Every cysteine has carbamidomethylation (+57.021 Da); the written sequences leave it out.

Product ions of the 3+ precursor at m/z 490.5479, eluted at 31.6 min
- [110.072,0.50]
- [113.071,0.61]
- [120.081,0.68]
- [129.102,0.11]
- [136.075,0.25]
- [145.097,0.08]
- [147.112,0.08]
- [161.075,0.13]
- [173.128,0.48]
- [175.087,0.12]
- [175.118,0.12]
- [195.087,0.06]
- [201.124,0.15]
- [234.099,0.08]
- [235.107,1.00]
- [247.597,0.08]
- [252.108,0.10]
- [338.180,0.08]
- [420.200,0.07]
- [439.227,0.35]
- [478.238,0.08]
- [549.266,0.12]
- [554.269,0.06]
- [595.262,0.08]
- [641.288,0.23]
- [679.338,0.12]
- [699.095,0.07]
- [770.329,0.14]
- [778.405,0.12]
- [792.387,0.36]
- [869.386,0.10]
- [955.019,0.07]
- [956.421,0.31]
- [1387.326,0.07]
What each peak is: y1+ = 175.12, y2+ = 338.18, y3+ = 439.23, y5+ = 641.29, y6+ = 770.33, y7+ = 869.39, y8+ = 956.42, y11-H2O++ = 595.26, a2+ = 235.11, internal-GH = 195.09, internal-GGH = 252.11, imm H = 110.07, imm F = 120.08, imm Y = 136.08
Peptide: DFGGHSVESDTYR, 99%
Modifications: none
Monoisotopic mass: 1468.6219 Da
Precursor error: -0.0 ppm
Intensity explained: 57%
Measured neutral mass: 1468.622 Da

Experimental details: The biological source of the sample is Bacillus amyloliquefaciens. Conditions of this sample: strain: Ba168 (CGMCC 6462); material: culture supernatant proteins; medium: inorganic nitrogen medium (glucose, ammonium sulfate); time: 72 h; extract: ammonium sulfate precipitate, tryptic digest. Protease: trypsin. Run on Q Exactive.